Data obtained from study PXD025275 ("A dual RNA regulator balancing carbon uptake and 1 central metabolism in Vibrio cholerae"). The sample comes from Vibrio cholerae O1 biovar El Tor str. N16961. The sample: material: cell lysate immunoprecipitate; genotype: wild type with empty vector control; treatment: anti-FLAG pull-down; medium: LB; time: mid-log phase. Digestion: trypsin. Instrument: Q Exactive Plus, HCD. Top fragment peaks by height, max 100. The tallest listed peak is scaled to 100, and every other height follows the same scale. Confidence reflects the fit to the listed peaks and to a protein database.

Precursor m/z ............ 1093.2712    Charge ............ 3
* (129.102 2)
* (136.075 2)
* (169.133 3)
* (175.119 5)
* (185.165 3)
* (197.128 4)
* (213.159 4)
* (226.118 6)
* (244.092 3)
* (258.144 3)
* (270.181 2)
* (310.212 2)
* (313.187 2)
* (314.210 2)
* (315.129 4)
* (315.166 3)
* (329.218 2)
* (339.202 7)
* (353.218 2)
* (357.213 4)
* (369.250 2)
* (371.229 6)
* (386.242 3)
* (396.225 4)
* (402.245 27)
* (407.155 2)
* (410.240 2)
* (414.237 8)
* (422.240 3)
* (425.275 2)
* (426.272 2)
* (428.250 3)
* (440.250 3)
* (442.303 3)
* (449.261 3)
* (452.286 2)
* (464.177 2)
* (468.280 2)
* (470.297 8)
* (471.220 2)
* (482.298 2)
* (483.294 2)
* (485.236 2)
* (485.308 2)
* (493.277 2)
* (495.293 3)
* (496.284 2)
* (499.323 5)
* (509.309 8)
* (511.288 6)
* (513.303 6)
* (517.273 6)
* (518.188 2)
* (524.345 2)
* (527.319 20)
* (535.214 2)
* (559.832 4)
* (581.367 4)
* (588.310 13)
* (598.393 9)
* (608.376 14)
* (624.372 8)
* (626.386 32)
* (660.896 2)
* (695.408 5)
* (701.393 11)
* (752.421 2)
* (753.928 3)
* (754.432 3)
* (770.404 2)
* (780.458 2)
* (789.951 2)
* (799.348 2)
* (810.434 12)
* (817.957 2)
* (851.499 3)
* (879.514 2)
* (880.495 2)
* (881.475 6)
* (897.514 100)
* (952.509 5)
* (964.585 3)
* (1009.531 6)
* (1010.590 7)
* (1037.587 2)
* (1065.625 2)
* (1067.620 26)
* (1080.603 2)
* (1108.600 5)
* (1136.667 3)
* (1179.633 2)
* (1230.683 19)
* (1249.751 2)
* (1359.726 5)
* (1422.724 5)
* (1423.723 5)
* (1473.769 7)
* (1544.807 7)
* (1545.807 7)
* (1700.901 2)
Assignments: 175.119: y1, 402.245: y4, 517.273: y5, 588.310: y6, 701.393: y7, 897.514: y9, 449.261: y9^2, 1010.590: y10, 1067.620: y11, 1230.683: y12, 1359.726: y13, 1473.769: y14, 1544.807: y15, 1700.901: y17, 213.159: b2, 314.210: b3, 371.229: b4, 470.297: b5, 527.319: b6, 626.386: b7, 851.499: b9, 964.585: b10, 1065.625: b11, 1136.667: b12, 1249.751: b13, 880.495: y9-NH3, 353.218: b4-H2O, 452.286: b5-H2O, 509.309: b6-H2O, 608.376: b7-H2O, 185.165: a2, 442.303: a5, 499.323: a6, 598.393: a7, 169.133: int. VP-CO, 197.128: int. VP, 226.118: int. PQ, 244.092: int. NE, 258.144: int. VTG, 310.212: int. IPV, 313.187: int. GVGV, 315.129: int. ANE, 315.166: int. TGVG, 339.202: int. PQI, 357.213: int. VTGV, 407.155: int. NEY, 414.237: int. QITA, 440.250: int. PQIT, 464.177: int. NEYG, 511.288: int. PQITA, 624.372: int. PQITAI, 136.075: Y immonium, 1545.807: y15+i
Match: IVTGVGVPQITAIADAAGVANEYGIPVIADGGIR (very strong, 99%)
Modifications: none; Elemental formula: C146H241N39O46; Precursor error: +6.1 ppm; Share of listed intensity explained: 77%; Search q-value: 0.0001; Source protein: Inosine-5'-monophosphate dehydrogenase (guaB, Q9KTW3); Organism: Vibrio cholerae; Precursor neutral mass: 3276.792 Da; Order taken from the database: I1-V2, P8-Q9, A14-A17, G18-V19, P26-V27, G31-I33